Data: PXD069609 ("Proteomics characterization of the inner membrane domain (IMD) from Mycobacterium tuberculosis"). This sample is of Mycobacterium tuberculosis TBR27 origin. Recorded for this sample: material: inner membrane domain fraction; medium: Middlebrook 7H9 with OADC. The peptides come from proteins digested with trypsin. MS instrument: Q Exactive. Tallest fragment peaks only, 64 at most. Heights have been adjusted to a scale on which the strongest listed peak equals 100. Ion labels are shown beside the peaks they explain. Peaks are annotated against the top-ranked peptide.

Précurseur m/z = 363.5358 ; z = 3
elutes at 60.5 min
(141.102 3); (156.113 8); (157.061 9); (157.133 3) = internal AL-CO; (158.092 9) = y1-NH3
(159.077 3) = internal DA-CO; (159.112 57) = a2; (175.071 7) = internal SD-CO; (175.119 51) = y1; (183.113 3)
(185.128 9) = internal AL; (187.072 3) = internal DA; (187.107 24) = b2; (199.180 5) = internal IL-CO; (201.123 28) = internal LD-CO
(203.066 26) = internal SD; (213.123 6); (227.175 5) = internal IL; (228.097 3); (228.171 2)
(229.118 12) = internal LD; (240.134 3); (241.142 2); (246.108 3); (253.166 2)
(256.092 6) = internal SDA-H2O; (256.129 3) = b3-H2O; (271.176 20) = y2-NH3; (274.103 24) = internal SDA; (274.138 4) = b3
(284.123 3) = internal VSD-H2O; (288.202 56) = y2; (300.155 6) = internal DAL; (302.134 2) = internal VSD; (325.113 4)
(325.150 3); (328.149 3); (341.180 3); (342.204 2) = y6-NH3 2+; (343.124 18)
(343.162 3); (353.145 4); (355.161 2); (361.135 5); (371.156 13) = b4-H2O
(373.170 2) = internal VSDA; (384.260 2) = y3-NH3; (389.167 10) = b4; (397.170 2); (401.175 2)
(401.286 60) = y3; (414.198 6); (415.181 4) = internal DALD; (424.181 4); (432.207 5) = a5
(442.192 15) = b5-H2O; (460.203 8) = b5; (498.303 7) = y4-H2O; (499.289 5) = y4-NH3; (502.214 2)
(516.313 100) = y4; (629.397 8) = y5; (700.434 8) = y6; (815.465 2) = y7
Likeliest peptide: SVSDALDILR (99%)
Formula: C46H81N13O17; Share of listed intensity explained: 85%; Cleavages seen: 8 of 9; Protein match: Large ribosomal subunit protein uL22 (rplV, P9WHC1); Protein's organism: Mycobacterium tuberculosis; Order taken from the database: S1-V2